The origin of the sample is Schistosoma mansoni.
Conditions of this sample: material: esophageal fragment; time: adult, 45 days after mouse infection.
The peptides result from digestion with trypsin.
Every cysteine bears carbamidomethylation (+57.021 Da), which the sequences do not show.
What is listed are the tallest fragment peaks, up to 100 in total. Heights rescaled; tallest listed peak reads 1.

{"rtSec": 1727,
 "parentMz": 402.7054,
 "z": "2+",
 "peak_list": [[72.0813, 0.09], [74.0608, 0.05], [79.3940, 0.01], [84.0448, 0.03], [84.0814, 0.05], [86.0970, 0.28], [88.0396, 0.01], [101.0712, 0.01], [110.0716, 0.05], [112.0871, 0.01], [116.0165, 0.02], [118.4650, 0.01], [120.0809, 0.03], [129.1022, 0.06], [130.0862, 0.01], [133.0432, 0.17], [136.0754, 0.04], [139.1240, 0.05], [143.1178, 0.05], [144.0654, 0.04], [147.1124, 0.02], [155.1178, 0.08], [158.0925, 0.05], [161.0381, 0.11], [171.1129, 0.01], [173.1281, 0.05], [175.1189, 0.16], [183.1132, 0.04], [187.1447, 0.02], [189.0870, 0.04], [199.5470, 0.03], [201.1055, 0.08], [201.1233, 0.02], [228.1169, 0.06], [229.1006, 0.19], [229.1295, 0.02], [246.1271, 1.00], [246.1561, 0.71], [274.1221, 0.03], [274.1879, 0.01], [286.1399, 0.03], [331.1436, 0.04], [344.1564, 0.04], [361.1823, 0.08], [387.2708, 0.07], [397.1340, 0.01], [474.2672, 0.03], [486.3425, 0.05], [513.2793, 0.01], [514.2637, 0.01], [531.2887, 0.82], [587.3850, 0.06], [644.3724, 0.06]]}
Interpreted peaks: 86.10 = imm(L/I), 88.04 = imm(D), 112.09 = imm(R-NH3), 133.04 = a1, 143.12 = internal IG-CO, 158.09 = y1-NH3, 171.11 = internal IG, 175.12 = y1, 229.13 = y2-NH3, 246.13 = a2, 246.16 = y2, 274.12 = b2, 286.14 = internal GID, 331.14 = b3, 344.16 = y3-NH3, 361.18 = y3, 474.27 = y4, 513.28 = y5-H2O, 514.26 = y5-NH3, 531.29 = y5, 644.37 = y6
Putative peptide: CIGIDAR (prob. 0.99)
Chemical formula: C32H57N11O11S
Calculated monoisotopic mass: 803.3960 Da
Precursor mass error: +0.3 ppm
Matched intensity: 71%
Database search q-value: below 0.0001
Measured neutral mass: 803.396 Da
Residues the ladder does not order: none